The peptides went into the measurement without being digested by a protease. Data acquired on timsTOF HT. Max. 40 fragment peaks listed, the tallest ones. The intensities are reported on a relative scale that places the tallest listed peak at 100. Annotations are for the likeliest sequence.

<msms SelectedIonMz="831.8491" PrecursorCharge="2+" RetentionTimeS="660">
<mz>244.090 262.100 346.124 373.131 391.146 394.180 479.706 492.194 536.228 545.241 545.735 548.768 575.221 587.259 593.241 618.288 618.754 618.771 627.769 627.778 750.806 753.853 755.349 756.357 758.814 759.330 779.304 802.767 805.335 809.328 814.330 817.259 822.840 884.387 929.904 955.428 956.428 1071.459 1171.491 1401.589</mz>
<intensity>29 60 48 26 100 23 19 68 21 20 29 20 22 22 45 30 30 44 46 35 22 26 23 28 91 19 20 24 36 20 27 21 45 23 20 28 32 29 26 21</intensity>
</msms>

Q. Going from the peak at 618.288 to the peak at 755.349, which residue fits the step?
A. The interval measures 137.061 and matches histidine (H), residue mass 137.059.

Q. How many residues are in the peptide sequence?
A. Length: 14 residues.

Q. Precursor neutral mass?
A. The m/z less the proton mass (1.00728), all multiplied by 2, is 1661.684 Da.

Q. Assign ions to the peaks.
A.
y2 +DQ	262.100
y3 +E	391.146
y4 +T	492.194
y5 +T	593.241
y7 +AD	779.304
b5	618.288
b6 +H	755.349
b7 +E	884.387
b8 +A	955.428
b10 +DT	1171.491
b12 +TE	1401.589
b13++ +D	758.814
y2-H2O	244.090
y3-H2O	373.131
b11-H2O++	627.769
p-H2O++	822.840
internal TED	346.124
b8 M+1	956.428

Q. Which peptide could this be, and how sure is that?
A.
1) FDNQIHEADTTEDQ | very strong

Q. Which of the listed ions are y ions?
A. y2, y3, y4, y5 and y7.